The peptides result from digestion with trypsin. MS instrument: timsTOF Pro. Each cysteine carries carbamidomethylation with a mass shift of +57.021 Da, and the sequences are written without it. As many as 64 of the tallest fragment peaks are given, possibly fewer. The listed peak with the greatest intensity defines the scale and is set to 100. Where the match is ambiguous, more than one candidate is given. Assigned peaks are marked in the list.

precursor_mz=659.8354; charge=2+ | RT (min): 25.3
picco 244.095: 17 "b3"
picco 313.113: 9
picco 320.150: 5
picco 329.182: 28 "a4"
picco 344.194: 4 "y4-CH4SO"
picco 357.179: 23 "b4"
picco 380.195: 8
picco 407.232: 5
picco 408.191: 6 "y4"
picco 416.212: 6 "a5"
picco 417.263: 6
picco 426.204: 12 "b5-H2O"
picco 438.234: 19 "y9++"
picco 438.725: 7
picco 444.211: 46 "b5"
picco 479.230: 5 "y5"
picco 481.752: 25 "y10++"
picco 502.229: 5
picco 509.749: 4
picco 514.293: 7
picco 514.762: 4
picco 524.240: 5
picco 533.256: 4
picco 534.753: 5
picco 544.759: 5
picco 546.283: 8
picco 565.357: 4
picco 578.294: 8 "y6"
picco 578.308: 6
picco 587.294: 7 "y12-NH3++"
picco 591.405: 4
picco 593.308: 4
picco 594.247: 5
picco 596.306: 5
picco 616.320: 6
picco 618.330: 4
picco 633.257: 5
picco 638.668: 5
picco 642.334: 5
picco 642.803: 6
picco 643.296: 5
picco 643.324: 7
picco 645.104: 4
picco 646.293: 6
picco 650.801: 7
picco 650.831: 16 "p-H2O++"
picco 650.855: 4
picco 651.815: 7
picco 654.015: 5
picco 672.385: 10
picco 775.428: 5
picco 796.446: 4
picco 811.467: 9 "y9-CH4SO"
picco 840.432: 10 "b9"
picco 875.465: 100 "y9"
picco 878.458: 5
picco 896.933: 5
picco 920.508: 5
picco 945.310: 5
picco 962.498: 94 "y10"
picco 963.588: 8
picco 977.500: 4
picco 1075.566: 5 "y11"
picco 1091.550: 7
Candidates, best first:
1. AGDISPTVVAGGM(ox)K	strong
Elemental formula: C55H95N15O20S
Calculated mass: 1317.6599 Da
Precursor error: -2.7 ppm
Matched intensity: 64%
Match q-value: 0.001
Termini: one end was not made by the enzyme
Order not shown by the fragments: A1-D3, P6-V8, G11-K14